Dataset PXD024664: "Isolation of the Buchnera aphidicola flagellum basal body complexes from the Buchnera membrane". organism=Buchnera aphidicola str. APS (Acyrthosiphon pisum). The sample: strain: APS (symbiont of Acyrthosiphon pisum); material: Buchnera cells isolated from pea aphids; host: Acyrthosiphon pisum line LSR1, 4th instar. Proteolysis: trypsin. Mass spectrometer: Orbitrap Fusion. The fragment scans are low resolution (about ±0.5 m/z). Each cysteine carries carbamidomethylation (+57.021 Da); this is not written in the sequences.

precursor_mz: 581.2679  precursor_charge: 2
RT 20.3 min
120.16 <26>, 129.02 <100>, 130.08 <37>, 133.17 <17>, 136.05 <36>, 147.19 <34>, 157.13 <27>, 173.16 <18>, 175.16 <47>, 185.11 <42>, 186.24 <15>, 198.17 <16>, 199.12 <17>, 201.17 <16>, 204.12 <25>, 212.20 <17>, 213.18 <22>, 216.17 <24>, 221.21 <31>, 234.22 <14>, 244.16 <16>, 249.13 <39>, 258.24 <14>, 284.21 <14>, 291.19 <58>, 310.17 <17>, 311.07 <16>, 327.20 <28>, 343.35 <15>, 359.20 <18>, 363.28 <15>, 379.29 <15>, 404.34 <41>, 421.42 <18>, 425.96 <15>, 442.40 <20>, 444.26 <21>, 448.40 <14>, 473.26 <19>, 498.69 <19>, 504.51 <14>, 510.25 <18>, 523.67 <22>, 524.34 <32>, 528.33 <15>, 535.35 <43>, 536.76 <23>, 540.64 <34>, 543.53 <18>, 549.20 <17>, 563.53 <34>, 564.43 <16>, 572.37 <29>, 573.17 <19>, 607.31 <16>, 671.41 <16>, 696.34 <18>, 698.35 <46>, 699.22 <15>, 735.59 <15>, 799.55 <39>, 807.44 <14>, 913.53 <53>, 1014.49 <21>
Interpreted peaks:
a1: 120.16
imm(Y): 136.05
y1: 147.19
y2: 204.12
a2: 221.21
b2: 249.13
y3: 291.19
b3: 363.28
y4: 404.34
y5: 535.35
parent-H2O²⁺: 572.37
y6: 698.35
y6 M+1: 699.22
y7: 799.55
y8: 913.53
y9: 1014.49
ID: M(+15.99)TNTYMLSGK
Reliability: very high, 99%
Other possibilities: none close
PTMs: oxidation on M1
Chemical formula: C48H80N12O17S2
Monoisotopic mass: 1160.5206 Da
Error: +0.6 ppm
Backbone bonds with an ion: 9 of 9
Protein match: Metalloprotease TldD homolog (tldD, P57478)
Order taken from the database: none